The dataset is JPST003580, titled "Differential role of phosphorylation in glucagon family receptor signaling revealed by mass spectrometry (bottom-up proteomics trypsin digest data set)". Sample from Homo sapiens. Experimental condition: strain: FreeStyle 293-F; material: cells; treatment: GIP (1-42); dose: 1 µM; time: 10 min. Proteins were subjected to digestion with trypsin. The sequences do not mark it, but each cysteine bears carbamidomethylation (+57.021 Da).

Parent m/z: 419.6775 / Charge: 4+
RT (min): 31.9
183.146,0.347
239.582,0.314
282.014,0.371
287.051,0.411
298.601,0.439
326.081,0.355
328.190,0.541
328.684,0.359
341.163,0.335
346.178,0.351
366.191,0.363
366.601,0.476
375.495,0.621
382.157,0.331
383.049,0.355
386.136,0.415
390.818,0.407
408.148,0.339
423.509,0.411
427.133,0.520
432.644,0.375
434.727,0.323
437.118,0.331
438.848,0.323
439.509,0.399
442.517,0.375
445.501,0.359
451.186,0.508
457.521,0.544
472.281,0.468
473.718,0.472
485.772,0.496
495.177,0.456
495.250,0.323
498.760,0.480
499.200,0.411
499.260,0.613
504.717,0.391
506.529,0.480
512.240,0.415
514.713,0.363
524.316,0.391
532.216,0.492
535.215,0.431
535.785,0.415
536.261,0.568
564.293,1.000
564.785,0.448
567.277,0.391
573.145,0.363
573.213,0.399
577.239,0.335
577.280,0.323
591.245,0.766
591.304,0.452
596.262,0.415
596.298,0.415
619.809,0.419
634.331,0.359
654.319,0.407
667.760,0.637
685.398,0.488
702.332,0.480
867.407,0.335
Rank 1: NATQPPNAEEESGSSSA
Probability: 35%
Other possibilities: other (65%)
Interpreted peaks:
b5 512.240